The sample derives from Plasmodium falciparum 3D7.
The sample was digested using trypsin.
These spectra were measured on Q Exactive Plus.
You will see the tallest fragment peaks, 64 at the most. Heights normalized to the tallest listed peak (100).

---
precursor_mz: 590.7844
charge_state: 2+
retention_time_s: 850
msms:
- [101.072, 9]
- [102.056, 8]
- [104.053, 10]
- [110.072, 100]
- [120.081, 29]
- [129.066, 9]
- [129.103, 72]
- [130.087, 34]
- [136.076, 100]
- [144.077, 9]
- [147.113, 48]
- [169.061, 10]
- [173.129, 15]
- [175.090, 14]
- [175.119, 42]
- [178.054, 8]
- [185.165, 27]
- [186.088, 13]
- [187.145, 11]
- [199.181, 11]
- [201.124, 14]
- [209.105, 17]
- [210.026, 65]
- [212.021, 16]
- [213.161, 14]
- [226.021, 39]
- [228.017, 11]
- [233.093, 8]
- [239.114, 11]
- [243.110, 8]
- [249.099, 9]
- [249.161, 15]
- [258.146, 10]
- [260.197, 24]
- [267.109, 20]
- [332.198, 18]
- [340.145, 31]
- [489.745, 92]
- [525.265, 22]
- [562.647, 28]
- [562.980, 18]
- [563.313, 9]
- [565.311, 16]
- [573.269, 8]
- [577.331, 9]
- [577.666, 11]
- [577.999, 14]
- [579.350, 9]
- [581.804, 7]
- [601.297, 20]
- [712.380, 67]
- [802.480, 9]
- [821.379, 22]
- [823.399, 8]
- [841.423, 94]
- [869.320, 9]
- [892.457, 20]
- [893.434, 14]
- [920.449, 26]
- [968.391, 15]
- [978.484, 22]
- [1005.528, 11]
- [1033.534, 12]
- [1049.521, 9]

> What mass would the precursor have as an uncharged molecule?
1179.554 Da, from (m/z − 1.00728) × 2.

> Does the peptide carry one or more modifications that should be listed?
No, nothing to report.

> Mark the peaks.
175.119 [y1+], 565.311 [y4+], 712.380 [y5+], 841.423 [y6+], 978.484 [y7+], 489.745 [y7++], 1049.521 [y8+], 525.265 [y8++], 340.145 [b3+], 175.090 [a2+], 209.105 [int(AH)], 239.114 [int(HE-CO)], 249.099 [int(HE-H2O)], 267.109 [int(HE)], 102.056 [imm(E)], 104.053 [imm(M)], 110.072 [imm(H)], 120.081 [imm(F)], 136.076 [imm(Y)]

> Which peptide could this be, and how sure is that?
MAHEFNYIR
How sure: high
Runners-up: -
Further peaks fit a co-eluting peptide: RLSEDYGVLK/2 at m/z 590.32, with 147.113 [y1+], 260.197 [y2+], 579.350 [y5+], 601.297 [b5+], 821.379 [b7+], 920.449 [b8+], 1033.534 [b9+]